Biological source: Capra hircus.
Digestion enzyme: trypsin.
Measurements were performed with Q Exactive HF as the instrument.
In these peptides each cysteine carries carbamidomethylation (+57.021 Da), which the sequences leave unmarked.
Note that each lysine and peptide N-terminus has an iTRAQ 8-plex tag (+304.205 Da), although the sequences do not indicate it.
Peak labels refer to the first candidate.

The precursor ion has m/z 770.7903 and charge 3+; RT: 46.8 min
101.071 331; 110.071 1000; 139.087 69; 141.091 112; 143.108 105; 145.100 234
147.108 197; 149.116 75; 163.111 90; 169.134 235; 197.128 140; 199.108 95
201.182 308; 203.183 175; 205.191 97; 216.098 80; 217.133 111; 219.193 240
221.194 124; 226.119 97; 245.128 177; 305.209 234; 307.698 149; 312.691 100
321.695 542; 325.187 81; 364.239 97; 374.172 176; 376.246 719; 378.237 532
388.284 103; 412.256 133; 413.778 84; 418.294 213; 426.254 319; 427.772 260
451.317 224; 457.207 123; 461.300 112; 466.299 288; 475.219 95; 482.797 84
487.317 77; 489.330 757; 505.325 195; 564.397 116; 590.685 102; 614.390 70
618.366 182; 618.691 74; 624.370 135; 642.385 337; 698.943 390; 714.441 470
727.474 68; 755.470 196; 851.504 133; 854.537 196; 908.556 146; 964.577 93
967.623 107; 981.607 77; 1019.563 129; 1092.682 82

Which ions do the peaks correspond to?
ion	m/z
Imm-H	110.071
b3^2	321.695
b4^2	378.237
b3	642.385
Imm-Q	101.071
b5^2	427.772
cleaved tag	305.209
y1	451.317
b1	418.294
b4	755.470
b5	854.537
b2	505.325
b3-H2O	624.370
y6	1019.563
y2	564.397
b6	967.623
b3-H2O^2	312.691
int PVQ	325.187
b2-H2O	487.317
a3	614.390
a4	727.474

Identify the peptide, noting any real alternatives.
ISHLVLPVQPENDLK
How sure: very high, 99%

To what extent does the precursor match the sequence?
The calculated value is m/z 770.7929, and the resulting error is -3.4 ppm.

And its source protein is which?
Torsin-1A-interacting protein 1 (A0A8C2R9A1), residues 623 to 637 (other genes whose proteins hold it: 3).